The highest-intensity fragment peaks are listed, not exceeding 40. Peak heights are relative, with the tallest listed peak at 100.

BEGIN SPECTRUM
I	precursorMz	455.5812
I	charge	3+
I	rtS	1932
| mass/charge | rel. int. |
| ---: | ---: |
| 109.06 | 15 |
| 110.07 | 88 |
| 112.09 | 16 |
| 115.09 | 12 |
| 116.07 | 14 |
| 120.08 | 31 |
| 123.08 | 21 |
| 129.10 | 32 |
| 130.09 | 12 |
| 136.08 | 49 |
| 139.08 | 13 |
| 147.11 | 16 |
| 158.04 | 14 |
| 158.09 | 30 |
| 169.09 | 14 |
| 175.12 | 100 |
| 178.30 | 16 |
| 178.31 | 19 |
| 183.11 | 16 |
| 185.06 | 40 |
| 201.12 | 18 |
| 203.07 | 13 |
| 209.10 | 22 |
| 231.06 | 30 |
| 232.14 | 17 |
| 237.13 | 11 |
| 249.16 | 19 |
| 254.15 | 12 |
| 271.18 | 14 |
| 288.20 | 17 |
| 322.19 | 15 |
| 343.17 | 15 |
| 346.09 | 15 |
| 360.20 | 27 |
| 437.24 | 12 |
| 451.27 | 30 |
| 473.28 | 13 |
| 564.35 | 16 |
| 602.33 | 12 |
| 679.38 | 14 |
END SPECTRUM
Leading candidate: LNVHAIDELQGR
Chance of being right: 90%
Next best: none close
Calculated mass: 1363.7208 Da
Matched intensity: 37%
Bonds covered: 5 of 11
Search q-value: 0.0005
Species: Scylla paramamosain
Observed mass: 1363.722 Da
Assigned peaks:
175.12 → y1
110.07 → imm H
158.09 → y1-NH3
360.20 → y3
232.14 → y2
112.09 → imm R-NH3
343.17 → y3-NH3
322.19 → internal HAI
473.28 → y4
602.33 → y5

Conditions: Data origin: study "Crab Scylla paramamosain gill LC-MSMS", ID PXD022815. Material from Scylla paramamosain was analysed. Protein cleavage by trypsin. Which instrument and fragmentation? Orbitrap Fusion Lumos and HCD.